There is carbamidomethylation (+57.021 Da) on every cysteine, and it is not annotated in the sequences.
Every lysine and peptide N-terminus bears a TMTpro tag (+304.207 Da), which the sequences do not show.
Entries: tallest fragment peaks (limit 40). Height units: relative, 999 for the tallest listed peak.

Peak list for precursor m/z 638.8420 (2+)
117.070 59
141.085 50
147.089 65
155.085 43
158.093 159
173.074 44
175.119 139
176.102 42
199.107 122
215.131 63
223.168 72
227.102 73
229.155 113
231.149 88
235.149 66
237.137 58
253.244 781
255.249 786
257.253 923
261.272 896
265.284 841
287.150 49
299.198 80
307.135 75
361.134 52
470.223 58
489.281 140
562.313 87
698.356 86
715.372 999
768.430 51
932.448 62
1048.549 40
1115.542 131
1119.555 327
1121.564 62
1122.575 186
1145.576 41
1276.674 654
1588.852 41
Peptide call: AADPESGVAR, probable
PTMs: only the fixed ones | Elemental formula: C47[13C]7H90N14[15N]2O19 | Calculated mass: 1275.6744 Da | Explained intensity: 27% | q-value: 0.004 | Neutral mass: 1275.669 Da
Fragment matches: 175.119 [y1]; 489.281 [y5]; 715.372 [y7]; 562.313 [b3]; 932.448 [b7]; 158.093 [y1-NH3]; 698.356 [y7-NH3]; 1276.674 [parent]

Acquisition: Derived from Cricetulus griseus. Recorded for this sample: run type: fraction series; strain: CHO-K1 GS; material: cells; extract: tryptic peptides, high pH reversed-phase fraction; fraction: fraction 1. Protein cleavage by trypsin. Mass spectrometer: timsTOF Pro.